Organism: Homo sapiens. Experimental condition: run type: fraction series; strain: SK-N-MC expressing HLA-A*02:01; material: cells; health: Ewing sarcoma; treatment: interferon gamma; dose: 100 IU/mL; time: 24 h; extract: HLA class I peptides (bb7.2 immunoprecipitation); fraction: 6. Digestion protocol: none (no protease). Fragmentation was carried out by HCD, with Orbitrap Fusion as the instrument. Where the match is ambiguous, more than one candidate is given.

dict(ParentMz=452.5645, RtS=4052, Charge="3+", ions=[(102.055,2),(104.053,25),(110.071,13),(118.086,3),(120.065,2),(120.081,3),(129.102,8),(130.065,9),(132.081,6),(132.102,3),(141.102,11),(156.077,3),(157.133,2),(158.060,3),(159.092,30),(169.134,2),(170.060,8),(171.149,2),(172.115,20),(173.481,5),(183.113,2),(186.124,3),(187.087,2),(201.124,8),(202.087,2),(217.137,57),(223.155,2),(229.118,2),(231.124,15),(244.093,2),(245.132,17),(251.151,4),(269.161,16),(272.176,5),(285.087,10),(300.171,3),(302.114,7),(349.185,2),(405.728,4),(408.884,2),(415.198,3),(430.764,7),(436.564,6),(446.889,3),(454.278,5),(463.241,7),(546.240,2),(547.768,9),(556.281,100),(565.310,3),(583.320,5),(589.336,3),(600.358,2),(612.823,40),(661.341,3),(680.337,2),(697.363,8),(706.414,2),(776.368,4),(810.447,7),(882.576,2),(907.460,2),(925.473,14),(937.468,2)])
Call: MLWDLNEGKHL, probability 0.99
Modifications: none
Formula: C61H94N16O17S
Share of listed intensity explained: 73%
Bond coverage: 9 of 10
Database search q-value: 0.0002
From protein: Small ribosomal subunit protein RACK1 (RACK1, P63244)
Organism: Homo sapiens
Measured neutral mass: 1354.672 Da
Residues the ladder does not order: G8-K9
Assignments: 102.055 -> E immonium, 104.053 -> M immonium, 110.071 -> H immonium, 132.102 -> y1, 159.092 -> W immonium, 186.124 -> internal GK, 201.124 -> internal DL-CO, 217.137 -> a2, 229.118 -> internal DL, 244.093 -> internal NE, 245.132 -> b2, 251.151 -> y2-H2O, 269.161 -> y2, 272.176 -> internal LW-CO, 300.171 -> internal LW, 302.114 -> internal WD, 349.185 -> y6++, 405.728 -> y7++, 408.884 -> y10+++, 415.198 -> internal LWD, 446.889 -> precursor-NH3+++, 454.278 -> y4, 463.241 -> y8++, 546.240 -> b4, 547.768 -> y9-NH3++, 556.281 -> y9++, 565.310 -> y5-H2O, 583.320 -> y5, 612.823 -> y10++, 680.337 -> y6-NH3, 697.363 -> y6, 810.447 -> y7, 907.460 -> y8-H2O, 925.473 -> y8